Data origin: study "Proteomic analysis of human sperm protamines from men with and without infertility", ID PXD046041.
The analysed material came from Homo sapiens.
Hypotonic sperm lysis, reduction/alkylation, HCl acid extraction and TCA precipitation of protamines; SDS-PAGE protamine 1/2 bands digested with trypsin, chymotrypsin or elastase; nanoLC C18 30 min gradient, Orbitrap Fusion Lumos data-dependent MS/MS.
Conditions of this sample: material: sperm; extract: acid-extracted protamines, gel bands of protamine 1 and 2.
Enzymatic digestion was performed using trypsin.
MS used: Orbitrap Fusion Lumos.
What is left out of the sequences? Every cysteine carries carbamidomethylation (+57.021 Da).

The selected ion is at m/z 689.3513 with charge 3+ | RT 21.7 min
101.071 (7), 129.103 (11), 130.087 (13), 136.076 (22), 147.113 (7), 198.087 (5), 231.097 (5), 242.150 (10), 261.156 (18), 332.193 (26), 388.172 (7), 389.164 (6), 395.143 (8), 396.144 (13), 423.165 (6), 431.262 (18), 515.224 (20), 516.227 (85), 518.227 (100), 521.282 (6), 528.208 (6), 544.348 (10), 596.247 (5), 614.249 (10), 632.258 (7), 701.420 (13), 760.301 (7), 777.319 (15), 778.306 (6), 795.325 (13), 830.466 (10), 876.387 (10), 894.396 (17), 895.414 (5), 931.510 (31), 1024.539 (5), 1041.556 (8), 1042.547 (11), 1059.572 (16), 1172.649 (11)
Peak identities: 101.071 a(1), 129.103 y(1)-18, 130.087 y(1)-17, 136.076 Imm-Y, 147.113 y(1), 231.097 int. TE, 242.150 int. LQ, 261.156 y(2), 521.282 y(9)-18^2+, 528.208 b(6)-17, 614.249 b(7)-18, 632.258 b(7), 701.420 y(6), 777.319 b(8)-18, 778.306 b(8)-17, 795.325 b(8), 830.466 y(7), 876.387 b(9)-18, 894.396 b(9), 931.510 y(8), 1041.556 y(9)-18, 1042.547 y(9)-17, 1059.572 y(9), 1172.649 y(10)
Hits:
  QGGSQSSYVLQTEELVVNK, 0.99
Mods: none | Mass error: -0.3 ppm | Intensity explained: 46% | Cleavages seen: 9 of 18 | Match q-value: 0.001 | Protein match: Semenogelin-2 (SEMG2, Q02383) | Position in protein: 187-205 | Protein's organism: Homo sapiens | Peptide ends: one end was not made by the enzyme | Order not fixed by the main ion series: Q1-S7, E14-V17